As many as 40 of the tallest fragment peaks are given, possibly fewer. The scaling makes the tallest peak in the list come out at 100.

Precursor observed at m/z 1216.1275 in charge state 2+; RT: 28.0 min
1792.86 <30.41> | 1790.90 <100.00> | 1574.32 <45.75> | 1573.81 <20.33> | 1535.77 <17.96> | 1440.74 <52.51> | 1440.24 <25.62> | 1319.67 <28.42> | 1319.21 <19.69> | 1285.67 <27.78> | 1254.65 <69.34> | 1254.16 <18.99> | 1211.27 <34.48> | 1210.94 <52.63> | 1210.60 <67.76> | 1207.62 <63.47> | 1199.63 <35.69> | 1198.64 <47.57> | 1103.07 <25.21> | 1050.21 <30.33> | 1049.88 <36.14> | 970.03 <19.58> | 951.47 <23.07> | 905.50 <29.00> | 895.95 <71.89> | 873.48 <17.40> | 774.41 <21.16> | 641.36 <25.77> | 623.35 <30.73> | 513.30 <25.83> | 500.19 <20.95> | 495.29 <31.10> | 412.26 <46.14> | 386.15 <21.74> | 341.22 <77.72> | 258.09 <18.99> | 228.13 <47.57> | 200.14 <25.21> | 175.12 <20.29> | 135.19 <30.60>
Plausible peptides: {"NLLATQPGTSYSPEVVNKDLER": "99%"}
Mods: none; Precursor mass error: +0.6 ppm; Matched intensity: 50%; Protein's organism: Akkermansia muciniphila; Order not shown by the fragments: N1-L2, P7-T9, S10-Y11, P13-V15, N17-E21
Peaks accounted for:
1792.86 <30.41> unknown | 1790.90 <100.00> y16 | 1574.32 <45.75> unknown | 1573.81 <20.33> unknown | 1535.77 <17.96> y13 | 1440.74 <52.51> unknown | 1440.24 <25.62> unknown | 1319.67 <28.42> unknown | 1319.21 <19.69> unknown | 1285.67 <27.78> y11 | 1254.65 <69.34> unknown | 1254.16 <18.99> unknown | 1211.27 <34.48> unknown | 1210.94 <52.63> unknown | 1210.60 <67.76> unknown | 1207.62 <63.47> p-NH3++ | 1199.63 <35.69> unknown | 1198.64 <47.57> y10 | 1103.07 <25.21> unknown | 1050.21 <30.33> unknown | 1049.88 <36.14> unknown | 970.03 <19.58> unknown | 951.47 <23.07> y17-NH3++ | 905.50 <29.00> unknown | 895.95 <71.89> y16++ | 873.48 <17.40> y7 | 774.41 <21.16> y6 | 641.36 <25.77> b6 | 623.35 <30.73> b6-H2O | 513.30 <25.83> b5 | 500.19 <20.95> unknown | 495.29 <31.10> b5-H2O | 412.26 <46.14> b4 | 386.15 <21.74> unknown | 341.22 <77.72> b3 | 258.09 <18.99> unknown | 228.13 <47.57> b2 | 200.14 <25.21> a2 | 175.12 <20.29> y1 | 135.19 <30.60> unknown

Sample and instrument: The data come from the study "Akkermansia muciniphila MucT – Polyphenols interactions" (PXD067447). The sample derives from Akkermansia muciniphila ATCC BAA-835. Conditions of this sample: strain: MucT (ATCC BAA-835); material: cells; medium: basal medium; treatment: vehicle control; time: 21 h. Proteins were proteolysed with trypsin. The peptide ions were fragmented by HCD; the mass spectrometer was Orbitrap Exploris 480.